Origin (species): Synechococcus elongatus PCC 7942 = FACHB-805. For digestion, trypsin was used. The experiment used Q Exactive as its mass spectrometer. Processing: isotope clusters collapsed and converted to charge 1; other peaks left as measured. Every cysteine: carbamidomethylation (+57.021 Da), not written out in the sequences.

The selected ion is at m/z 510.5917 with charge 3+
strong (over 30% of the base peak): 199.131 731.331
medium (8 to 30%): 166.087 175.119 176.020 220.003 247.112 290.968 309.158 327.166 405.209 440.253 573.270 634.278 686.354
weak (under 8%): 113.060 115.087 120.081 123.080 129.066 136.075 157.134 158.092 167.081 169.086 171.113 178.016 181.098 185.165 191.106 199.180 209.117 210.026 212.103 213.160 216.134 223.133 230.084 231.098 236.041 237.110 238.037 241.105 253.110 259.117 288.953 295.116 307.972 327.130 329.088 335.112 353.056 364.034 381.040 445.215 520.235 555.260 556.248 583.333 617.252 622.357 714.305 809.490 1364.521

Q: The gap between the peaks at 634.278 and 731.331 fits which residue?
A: The gap comes to 97.053. The residue that fits is proline (P), residue mass 97.053.

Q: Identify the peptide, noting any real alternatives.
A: VM(ox)PTQLIPNDTER [very high]

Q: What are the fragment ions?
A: 158.092 is y1-NH3, 175.119 is y1, 212.103 is internal PN, 231.098 is internal TE, 247.112 is b2, 309.158 is internal PTQ-H2O, 327.130 is internal PND, 327.166 is internal PTQ, 405.209 is y3, 440.253 is internal PTQL, 445.215 is b4, 520.235 is y4, 555.260 is b5-H2O, 556.248 is b5-NH3, 573.270 is b5, 617.252 is y5-NH3, 622.357 is b6-CH4SO, 634.278 is y5, 686.354 is b6, 714.305 is y6-NH3, 731.331 is y6

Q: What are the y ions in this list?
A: y1, y3, y4, y5 and y6.

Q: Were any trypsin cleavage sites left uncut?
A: No missed sites.

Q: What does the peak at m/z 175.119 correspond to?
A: The ion at m/z 175.119 is y1, corresponding to the last residue (R), charge 1+.